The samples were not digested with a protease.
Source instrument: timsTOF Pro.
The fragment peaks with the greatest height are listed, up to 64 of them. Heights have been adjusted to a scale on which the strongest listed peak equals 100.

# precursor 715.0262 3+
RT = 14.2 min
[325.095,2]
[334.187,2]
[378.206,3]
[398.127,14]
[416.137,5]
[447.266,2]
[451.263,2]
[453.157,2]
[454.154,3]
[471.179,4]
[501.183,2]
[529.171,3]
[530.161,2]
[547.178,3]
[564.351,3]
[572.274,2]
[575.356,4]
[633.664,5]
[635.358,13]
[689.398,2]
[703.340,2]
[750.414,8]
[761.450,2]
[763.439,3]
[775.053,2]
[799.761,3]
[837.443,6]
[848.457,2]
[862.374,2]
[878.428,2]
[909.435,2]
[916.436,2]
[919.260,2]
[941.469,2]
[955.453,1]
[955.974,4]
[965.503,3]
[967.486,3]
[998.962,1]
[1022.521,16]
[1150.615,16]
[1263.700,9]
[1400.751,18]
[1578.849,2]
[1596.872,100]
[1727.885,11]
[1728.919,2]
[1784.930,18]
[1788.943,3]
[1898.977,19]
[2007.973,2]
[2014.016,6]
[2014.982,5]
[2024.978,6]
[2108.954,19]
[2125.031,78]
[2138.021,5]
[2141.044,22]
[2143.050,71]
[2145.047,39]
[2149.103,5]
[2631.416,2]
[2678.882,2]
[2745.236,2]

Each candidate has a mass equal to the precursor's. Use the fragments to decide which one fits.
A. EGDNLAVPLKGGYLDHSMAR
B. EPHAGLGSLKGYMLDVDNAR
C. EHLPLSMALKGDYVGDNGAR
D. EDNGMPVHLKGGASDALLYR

D, EDNGMPVHLKGGASDALLYR. Totals of matched b and y ions: 2 for A, 1 for B, 1 for C and 15 for D.

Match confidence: high, 99%
Peak assignments: 451.263 y3+; 564.351 y4+; 750.414 y6+; 837.443 y7+; 965.503 y9+; 1022.521 y10+; 1150.615 y11+; 1263.700 y12+; 1400.751 y13+; 1596.872 y15+; 1727.885 y16+; 1784.930 y17+; 1898.977 y18+; 633.664 y18+++; 2014.016 y19+; 416.137 b4+; 547.178 b5+; 1578.849 y15-H2O+; 941.469 y18-NH3++; 398.127 b4-H2O+; 529.171 b5-H2O+; 530.161 b5-NH3+; 2143.050 prec+; 334.187 int PVH; 447.266 int PVHL